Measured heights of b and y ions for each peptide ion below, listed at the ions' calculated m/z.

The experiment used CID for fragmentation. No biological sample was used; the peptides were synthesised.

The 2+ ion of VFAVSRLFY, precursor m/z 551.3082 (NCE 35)
182.081 20 [y1]
247.144 39 [b2]
318.181 28 [b3]
329.150 28 [y2]
343.187 1 [y5++]
387.237 6 [b7++]
392.721 1 [y6++]
417.250 17 [b4]
428.240 3 [y7++]
442.234 5 [y3]
460.771 42 [b8++]
501.774 6 [y8++]
504.282 3 [b5]
598.335 9 [y4]
660.383 11 [b6]
685.367 57 [y5]
773.467 51 [b7]
784.435 30 [y6]
855.472 100 [y7]
920.535 72 [b8]
1002.541 3 [y8]

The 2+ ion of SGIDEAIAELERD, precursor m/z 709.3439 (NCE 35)
258.145 1 [b3]
290.146 12 [y2]
373.172 6 [b4]
419.188 21 [y3]
423.222 1 [y7++]
502.214 8 [b5]
523.262 1 [y9++]
532.273 35 [y4]
573.251 19 [b6]
637.317 5 [y11++]
642.825 100 [b12++]
661.315 43 [y5]
686.336 68 [b7]
732.352 78 [y6]
757.373 27 [b8]
845.436 29 [y7]
886.415 26 [b9]
916.473 17 [y8]
999.499 25 [b10]
1045.516 7 [y9]
1128.542 14 [b11]
1160.543 8 [y10]
1273.627 1 [y11]
1284.643 1 [b12]

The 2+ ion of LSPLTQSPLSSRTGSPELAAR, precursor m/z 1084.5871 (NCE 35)
317.193 4 [y3]
411.260 4 [b4]
430.277 70 [y4]
512.308 5 [b5]
529.291 2 [y10++]
559.320 3 [y5]
616.323 3 [y12++]
634.354 2 [b12++]
640.366 6 [b6]
656.373 48 [y6]
713.388 8 [b14++]
721.392 39 [y14++]
727.398 8 [b7]
743.405 16 [y7]
764.908 19 [y15++]
800.426 40 [y8]
805.431 1 [b16++]
824.451 5 [b8]
828.937 11 [y16++]
879.461 18 [y17++]
901.474 74 [y9]
926.494 2 [b18++]
937.535 10 [b9]
962.013 7 [b19++]
984.529 100 [y19++]
997.531 11 [b20++]
1024.567 11 [b10]
1028.045 28 [y20++]
1057.575 33 [y10]
1111.599 2 [b11]
1144.607 9 [y11]
1231.639 13 [y12]
1267.700 48 [b12]
1344.723 2 [y13]
1368.748 19 [b13]
1425.770 45 [b14]
1441.776 13 [y14]
1512.802 62 [b15]
1528.808 8 [y15]
1609.854 4 [b16]
1656.866 1 [y16]
1738.897 90 [b17]
1757.914 1 [y17]
1851.981 8 [b18]
1923.018 4 [b19]
1968.051 2 [y19]
1994.055 58 [b20]

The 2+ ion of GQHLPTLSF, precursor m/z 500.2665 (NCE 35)
166.086 32 [y1]
186.087 1 [b2]
253.118 64 [y2]
267.145 6 [b5++]
317.669 1 [b6++]
323.146 5 [b3]
366.202 8 [y3]
374.211 6 [b7++]
417.727 75 [b8++]
436.230 36 [b4]
467.250 4 [y4]
471.756 1 [y8++]
533.283 3 [b5]
564.303 28 [y5]
634.331 16 [b6]
677.387 4 [y6]
747.415 100 [b7]
814.446 1 [y7]
834.447 47 [b8]

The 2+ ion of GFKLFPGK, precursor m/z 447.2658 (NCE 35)
147.113 6 [y1]
204.134 9 [y2]
205.097 6 [b2]
223.642 1 [b4++]
281.173 1 [y5++]
297.176 1 [b5++]
301.187 80 [y3]
333.192 8 [b3]
345.221 73 [y6++]
374.213 1 [b7++]
418.755 9 [y7++]
448.255 1 [y4]
561.340 100 [y5]
593.345 48 [b5]
689.434 45 [y6]
690.397 21 [b6]
747.419 14 [b7]
836.503 1 [y7]

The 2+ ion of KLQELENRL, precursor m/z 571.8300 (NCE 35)
242.186 16 [b2]
250.147 1 [b4++]
266.148 1 [y4++]
288.203 4 [y2]
322.690 2 [y5++]
370.245 8 [b3]
371.211 8 [b6++]
387.211 1 [y6++]
402.246 61 [y3]
428.232 1 [b7++]
451.241 3 [y7++]
499.287 9 [b4]
506.283 25 [b8++]
507.783 4 [y8++]
531.289 41 [y4]
612.372 9 [b5]
644.373 51 [y5]
741.414 26 [b6]
773.415 60 [y6]
855.457 2 [b7]
901.474 100 [y7]
1011.558 1 [b8]
1014.558 69 [y8]

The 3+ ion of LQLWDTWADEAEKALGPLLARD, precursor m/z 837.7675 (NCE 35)
242.150 3 [b2]
290.146 1 [y2]
294.179 1 [y5++]
342.706 1 [y6++]
355.234 5 [b3]
361.183 2 [y3]
371.216 1 [y7++]
463.277 10 [y9++]
474.267 3 [y4]
527.324 2 [y10++]
541.313 3 [b4]
587.351 2 [y5]
627.364 2 [y12++]
656.340 5 [b5]
684.404 12 [y6]
691.886 5 [y13++]
741.425 22 [y7]
749.399 17 [y14++]
757.388 10 [b6]
784.918 5 [y15++]
793.878 15 [b13++]
829.396 9 [b14++]
854.509 4 [y8]
877.957 5 [y16++]
885.938 2 [b15++]
914.449 6 [b16++]
925.547 2 [y9]
928.481 13 [y17++]
943.467 1 [b7]
962.976 10 [b17++]
985.995 25 [y18++]
1014.504 3 [b8]
1019.518 3 [b18++]
1053.641 5 [y10]
1076.060 1 [b19++]
1079.034 57 [y19++]
1111.578 1 [b20++]
1129.531 2 [b9]
1135.576 100 [y20++]
1182.684 2 [y11]
1189.629 1 [b21++]
1199.605 1 [y21++]
1253.721 1 [y12]
1258.574 4 [b10]
1329.611 1 [b11]
1586.749 1 [b13]

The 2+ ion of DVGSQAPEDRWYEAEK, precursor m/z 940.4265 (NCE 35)
272.124 1 [b3]
276.155 1 [y2]
347.193 8 [y3]
359.156 1 [b4]
476.235 4 [y4]
487.215 2 [b5]
528.241 1 [b10++]
548.757 1 [y8++]
558.252 10 [b6]
613.278 1 [y9++]
621.281 1 [b11++]
639.298 4 [y5]
655.305 1 [b7]
661.804 5 [y10++]
697.323 7 [y11++]
702.813 1 [b12++]
761.352 4 [y12++]
767.334 3 [b13++]
784.347 3 [b8]
802.852 2 [b14++]
804.868 7 [y13++]
825.378 5 [y6]
833.379 23 [y14++]
867.374 4 [b15++]
882.913 100 [y15++]
899.374 4 [b9]
981.479 25 [y7]
1055.475 4 [b10]
1096.506 8 [y8]
1225.548 1 [y9]
1241.555 6 [b11]
1322.601 35 [y10]
1393.638 10 [y11]
1404.618 9 [b12]
1521.697 1 [y12]
1533.661 14 [b13]
1604.698 7 [b14]
1608.729 1 [y13]
1665.750 1 [y14]
1733.740 8 [b15]
1764.819 1 [y15]

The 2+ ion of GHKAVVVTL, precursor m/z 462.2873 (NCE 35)
132.102 1 [y1]
195.088 10 [b2]
233.150 64 [y2]
247.148 1 [b5++]
296.682 2 [b6++]
323.183 4 [b3]
332.218 18 [y3]
346.216 12 [b7++]
365.247 3 [y7++]
394.220 4 [b4]
396.740 100 [b8++]
431.286 13 [y4]
433.777 1 [y8++]
493.288 21 [b5]
530.355 1 [y5]
592.357 32 [b6]
601.392 1 [y6]
691.425 86 [b7]
729.487 15 [y7]
792.473 8 [b8]

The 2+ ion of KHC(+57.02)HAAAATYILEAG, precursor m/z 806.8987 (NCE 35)
266.161 1 [b2]
276.119 1 [y3]
389.203 2 [y4]
424.203 1 [b8++]
426.192 2 [b3]
502.287 6 [y5]
556.259 3 [b10++]
563.251 2 [b4]
594.306 1 [y12++]
612.801 12 [b11++]
634.288 4 [b5]
665.350 2 [y6]
669.343 30 [b12++]
674.322 6 [y13++]
705.325 8 [b6]
733.864 68 [b13++]
766.398 3 [y7]
769.383 100 [b14++]
776.362 8 [b7]
837.435 1 [y8]
847.399 4 [b8]
908.472 1 [y9]
948.447 4 [b9]
979.509 1 [y10]
1050.547 1 [y11]
1111.510 5 [b10]
1187.605 1 [y12]
1224.594 9 [b11]
1337.678 3 [b12]
1347.636 2 [y13]
1466.721 1 [b13]
1484.695 1 [y14]

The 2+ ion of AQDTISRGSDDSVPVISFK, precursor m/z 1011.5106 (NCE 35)
294.181 1 [y2]
315.130 2 [b3]
381.213 17 [y3]
416.178 2 [b4]
494.297 16 [y4]
496.277 4 [y9++]
516.241 7 [b10++]
529.262 5 [b5]
593.366 3 [y5]
597.306 2 [y11++]
616.294 4 [b6]
617.271 5 [b12++]
666.805 5 [b13++]
690.419 78 [y6]
715.331 6 [b14++]
747.383 6 [y14++]
772.395 9 [b7]
789.487 5 [y7]
803.925 5 [y15++]
821.408 5 [b16++]
829.416 11 [b8]
854.449 38 [y16++]
876.519 40 [y8]
916.448 15 [b9]
938.458 23 [b18++]
991.546 46 [y9]
1031.475 56 [b10]
1106.573 3 [y10]
1146.502 56 [b11]
1193.605 7 [y11]
1233.534 12 [b12]
1250.626 8 [y12]
1332.603 100 [b13]
1406.727 3 [y13]
1429.655 4 [b14]
1493.759 5 [y14]
1528.724 17 [b15]
1606.844 2 [y15]
1641.808 23 [b16]
1707.891 1 [y16]
1728.840 5 [b17]
1822.918 1 [y17]
1875.908 4 [b18]

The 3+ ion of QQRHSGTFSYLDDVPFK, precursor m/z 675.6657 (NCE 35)
207.116 1 [b3++]
257.124 1 [b2]
294.181 6 [y2]
319.162 1 [b5++]
347.673 2 [b6++]
391.234 71 [y3]
398.196 10 [b7++]
413.226 1 [b3]
417.224 1 [y7++]
471.731 10 [b8++]
490.302 100 [y4]
498.755 19 [y8++]
515.247 21 [b9++]
542.271 2 [y9++]
550.284 9 [b4]
596.778 21 [b10++]
605.329 38 [y5]
615.806 6 [y10++]
637.316 4 [b5]
653.320 42 [b11++]
694.338 3 [b6]
694.840 3 [y12++]
710.834 19 [b12++]
720.356 64 [y6]
738.356 6 [y13++]
768.347 66 [b13++]
795.386 6 [b7]
817.882 48 [b14++]
833.440 81 [y7]
866.408 5 [b15++]
884.936 5 [y15++]
939.942 3 [b16++]
942.454 4 [b8]
948.966 4 [y16++]
996.504 33 [y8]
1029.486 1 [b9]
1083.536 37 [y9]
1192.549 1 [b10]
1230.604 9 [y10]
1331.652 1 [y11]
1388.673 2 [y12]